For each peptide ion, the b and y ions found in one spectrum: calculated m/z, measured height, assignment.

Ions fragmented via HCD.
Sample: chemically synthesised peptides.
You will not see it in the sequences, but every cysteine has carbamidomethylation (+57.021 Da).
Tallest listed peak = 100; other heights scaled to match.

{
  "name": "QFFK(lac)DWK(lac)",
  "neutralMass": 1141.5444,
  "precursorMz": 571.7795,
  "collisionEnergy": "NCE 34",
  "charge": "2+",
  "peak_mz": [219.13, 276.13, 405.21, 423.20, 623.32, 738.35, 924.43],
  "I": [100, 14, 18, 19, 3, 5, 7],
  "label": ["y1", "b2", "y2", "b3", "b4", "b5", "b6"]
}

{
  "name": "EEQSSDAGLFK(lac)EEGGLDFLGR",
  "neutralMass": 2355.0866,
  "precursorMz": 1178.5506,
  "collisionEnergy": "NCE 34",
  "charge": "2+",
  "peak_mz": [175.12, 232.14, 259.09, 345.22, 387.15, 492.29, 607.32, 777.43, 834.45, 963.49, 1092.53, 1292.65, 1439.72, 1552.80, 1609.82, 1680.86],
  "I": [45, 33, 24, 19, 13, 81, 17, 13, 60, 55, 75, 70, 100, 26, 48, 19],
  "label": ["y1", "y2", "b2", "y3", "b3", "y4", "y5", "y7", "y8", "y9", "y10", "y11", "y12", "y13", "y14", "y15"]
}

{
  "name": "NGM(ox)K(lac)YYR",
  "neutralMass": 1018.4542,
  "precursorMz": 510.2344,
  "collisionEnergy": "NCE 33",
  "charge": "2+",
  "peak_mz": [172.07, 175.12, 424.70, 519.22, 848.40, 905.42],
  "I": [67, 46, 5, 3, 25, 100],
  "label": ["b2", "y1", "y5++", "b4", "y5", "y6"]
}